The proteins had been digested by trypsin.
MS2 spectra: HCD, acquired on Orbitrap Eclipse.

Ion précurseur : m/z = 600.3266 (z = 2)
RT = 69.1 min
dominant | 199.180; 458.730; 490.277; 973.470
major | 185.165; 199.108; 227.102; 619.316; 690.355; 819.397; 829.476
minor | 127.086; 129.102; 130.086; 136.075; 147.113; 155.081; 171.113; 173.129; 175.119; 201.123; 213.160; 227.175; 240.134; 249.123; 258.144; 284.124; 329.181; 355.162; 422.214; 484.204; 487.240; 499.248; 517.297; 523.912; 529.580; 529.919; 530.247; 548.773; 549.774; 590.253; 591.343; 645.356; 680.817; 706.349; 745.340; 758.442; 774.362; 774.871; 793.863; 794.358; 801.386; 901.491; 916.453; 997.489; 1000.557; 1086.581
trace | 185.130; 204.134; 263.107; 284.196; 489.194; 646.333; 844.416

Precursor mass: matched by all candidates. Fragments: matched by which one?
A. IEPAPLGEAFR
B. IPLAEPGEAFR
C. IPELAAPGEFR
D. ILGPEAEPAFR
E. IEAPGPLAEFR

D = ILGPEAEPAFR. Count the b and y ions that match: 1 for A, 1 for B, 1 for C, 11 for D and 1 for E.

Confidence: very likely
Peaks accounted for: 127.086 -> int GP-28, 155.081 -> int GP, 171.113 -> int LG, 175.119 -> y1, 199.108 -> int PE-28, 199.180 -> a2, 227.102 -> int PE, 227.175 -> b2, 284.124 -> int GPE, 284.196 -> b3, 355.162 -> int GPEA, 458.730 -> y8(2+), 487.240 -> y9(2+), 490.277 -> y4, 619.316 -> y5, 690.355 -> y6, 801.386 -> y7-18, 819.397 -> y7, 916.453 -> y8, 973.470 -> y9